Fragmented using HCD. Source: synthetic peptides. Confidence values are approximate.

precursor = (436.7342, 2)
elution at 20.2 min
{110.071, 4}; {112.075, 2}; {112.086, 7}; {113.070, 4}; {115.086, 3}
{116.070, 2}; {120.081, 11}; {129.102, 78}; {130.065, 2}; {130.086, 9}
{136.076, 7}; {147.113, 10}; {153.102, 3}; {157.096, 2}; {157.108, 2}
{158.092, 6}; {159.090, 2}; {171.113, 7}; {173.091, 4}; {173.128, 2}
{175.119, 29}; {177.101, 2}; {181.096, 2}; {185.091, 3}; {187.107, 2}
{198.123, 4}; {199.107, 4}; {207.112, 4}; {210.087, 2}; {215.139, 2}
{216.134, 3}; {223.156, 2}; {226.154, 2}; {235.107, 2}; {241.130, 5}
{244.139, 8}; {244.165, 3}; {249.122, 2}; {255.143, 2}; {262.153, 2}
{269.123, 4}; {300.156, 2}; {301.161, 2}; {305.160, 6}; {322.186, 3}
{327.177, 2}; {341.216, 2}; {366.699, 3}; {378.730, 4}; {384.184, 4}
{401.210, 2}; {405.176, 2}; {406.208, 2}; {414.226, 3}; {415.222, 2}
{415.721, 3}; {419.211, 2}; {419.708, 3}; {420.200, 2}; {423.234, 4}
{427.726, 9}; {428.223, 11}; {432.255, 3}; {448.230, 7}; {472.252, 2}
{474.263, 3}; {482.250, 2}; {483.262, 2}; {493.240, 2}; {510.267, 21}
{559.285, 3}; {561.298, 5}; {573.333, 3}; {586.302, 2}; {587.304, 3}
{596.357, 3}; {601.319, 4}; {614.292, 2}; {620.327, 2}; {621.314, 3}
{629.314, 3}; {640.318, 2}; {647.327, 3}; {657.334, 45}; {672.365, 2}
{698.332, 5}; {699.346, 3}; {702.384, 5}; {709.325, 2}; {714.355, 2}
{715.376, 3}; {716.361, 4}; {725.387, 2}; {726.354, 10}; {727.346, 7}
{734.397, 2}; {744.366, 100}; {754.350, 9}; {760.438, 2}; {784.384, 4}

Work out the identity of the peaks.
175.119 (y1) | 322.186 (y2) | 423.234 (y3) | 510.267 (y4) | 657.334 (y5) | 744.366 (y6) | 216.134 (b2) | 157.108 (y1-H2O) | 158.092 (y1-NH3) | 305.160 (y2-NH3) | 406.208 (y3-NH3) | 493.240 (y4-NH3) | 726.354 (y6-H2O) | 727.346 (y6-NH3) | 198.123 (b2-H2O) | 199.107 (b2-NH3) | 427.726 (p-H2O²⁺) | 428.223 (p-NH3²⁺) | 207.112 (internal-SF-CO) | 235.107 (internal-SF) | 249.122 (internal-TF) | 112.086 (immonium R-NH3) | 120.081 (immonium F)

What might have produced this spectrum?
1. KSFSTFR, probability 0.99